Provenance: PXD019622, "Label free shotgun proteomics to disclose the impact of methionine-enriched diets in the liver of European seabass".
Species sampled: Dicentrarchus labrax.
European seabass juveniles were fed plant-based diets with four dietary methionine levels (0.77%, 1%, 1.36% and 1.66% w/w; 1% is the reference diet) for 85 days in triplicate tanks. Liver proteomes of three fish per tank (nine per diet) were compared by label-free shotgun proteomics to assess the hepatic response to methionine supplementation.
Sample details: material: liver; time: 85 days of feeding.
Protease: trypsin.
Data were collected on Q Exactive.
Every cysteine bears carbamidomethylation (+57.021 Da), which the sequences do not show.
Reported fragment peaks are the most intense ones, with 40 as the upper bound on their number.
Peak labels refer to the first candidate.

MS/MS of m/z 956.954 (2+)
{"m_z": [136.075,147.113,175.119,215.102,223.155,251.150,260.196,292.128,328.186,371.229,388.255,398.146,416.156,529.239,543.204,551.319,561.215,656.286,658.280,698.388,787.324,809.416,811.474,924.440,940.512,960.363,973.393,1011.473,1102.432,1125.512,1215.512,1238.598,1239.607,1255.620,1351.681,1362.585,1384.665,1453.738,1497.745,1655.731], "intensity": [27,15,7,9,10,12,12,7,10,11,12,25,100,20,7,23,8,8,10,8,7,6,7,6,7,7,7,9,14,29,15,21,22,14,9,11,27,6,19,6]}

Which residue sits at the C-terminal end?
Lysine, written K.

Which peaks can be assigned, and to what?
147.113  y1 +K
260.196  y2 +L
388.255  y3 +Q
551.319  y4 +Y
698.388  y5 +F
811.474  y6 +L
940.512  y7 +E
1255.620  y10 +EGE
1384.665  y11 +E
1497.745  y12 +I
416.156  b3 +DYH
529.239  b4 +I
658.280  b5 +E
787.324  b6 +E
973.393  b8 +GE
1102.432  b9 +E
1215.512  b10 +L
1362.585  b11 +F
371.229  y3-NH3
1238.598  y10-NH3
398.146  b3-H2O
223.155  internal-HI-CO
251.150  internal-HI
292.128  internal-YQ
136.075  imm Y
1239.607  y10-NH3 13C

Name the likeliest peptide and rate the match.
DYHIEEGEELFYQLK
Confidence: 0.99

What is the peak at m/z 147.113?
That peak, m/z 147.113, is y1: the last residue (K), charge 1+.